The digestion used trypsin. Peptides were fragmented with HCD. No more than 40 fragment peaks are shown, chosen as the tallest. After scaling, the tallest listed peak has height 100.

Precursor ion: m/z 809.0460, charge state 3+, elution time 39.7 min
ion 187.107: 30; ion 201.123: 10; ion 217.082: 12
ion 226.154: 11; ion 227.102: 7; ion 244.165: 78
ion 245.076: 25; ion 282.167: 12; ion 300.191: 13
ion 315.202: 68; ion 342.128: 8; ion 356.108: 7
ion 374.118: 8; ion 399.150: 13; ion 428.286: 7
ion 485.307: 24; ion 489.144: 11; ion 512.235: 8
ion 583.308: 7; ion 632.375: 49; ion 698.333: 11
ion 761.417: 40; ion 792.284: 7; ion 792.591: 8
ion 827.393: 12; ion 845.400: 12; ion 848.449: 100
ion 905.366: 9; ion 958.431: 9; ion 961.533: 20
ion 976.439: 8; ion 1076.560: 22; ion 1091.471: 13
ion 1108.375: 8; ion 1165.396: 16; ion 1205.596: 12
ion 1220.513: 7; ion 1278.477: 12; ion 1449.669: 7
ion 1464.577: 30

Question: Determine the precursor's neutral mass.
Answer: Taking the proton mass 1.00728 off the m/z and then multiplying by 3 gives 2424.116 Da.

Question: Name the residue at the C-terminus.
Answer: It is lysine (K).

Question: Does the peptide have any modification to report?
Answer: No, none to report.

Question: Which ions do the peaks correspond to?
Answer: 187.107 (b2+), 201.123 (LS internal), 217.082 (SE internal), 226.154 (y2-H2O+), 227.102 (PE internal), 244.165 (y2+), 245.076 (ED internal), 300.191 (b3+), 315.202 (y3+), 342.128 (PED internal), 356.108 (DEE-H2O internal), 374.118 (DEE internal), 399.150 (GPED internal), 428.286 (y4+), 485.307 (y5+), 489.144 (DEED internal), 583.308 (b6+), 632.375 (y6+), 698.333 (b7+), 761.417 (y7+), 827.393 (b8-H2O+), 845.400 (b8+), 848.449 (y8+), 958.431 (b9-H2O+), 961.533 (y9+), 976.439 (b9+), 1076.560 (y10+), 1091.471 (b10+), 1205.596 (y11+), 1220.513 (b11+), 1449.669 (y13+), 1464.577 (b13+)

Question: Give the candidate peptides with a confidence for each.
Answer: SVLGPEDFMDEEDLSEFGIAPK - confident

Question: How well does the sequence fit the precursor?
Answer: The calculated value is m/z 809.0420, and the resulting error is +4.9 ppm.

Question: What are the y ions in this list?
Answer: y2, y3, y4, y5, y6, y7, y8, y9, y10, y11 and y13.

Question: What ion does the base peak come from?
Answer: For m/z 848.449, the assignment is y8+: the last 8 residues (SEFGIAPK), charge 1+.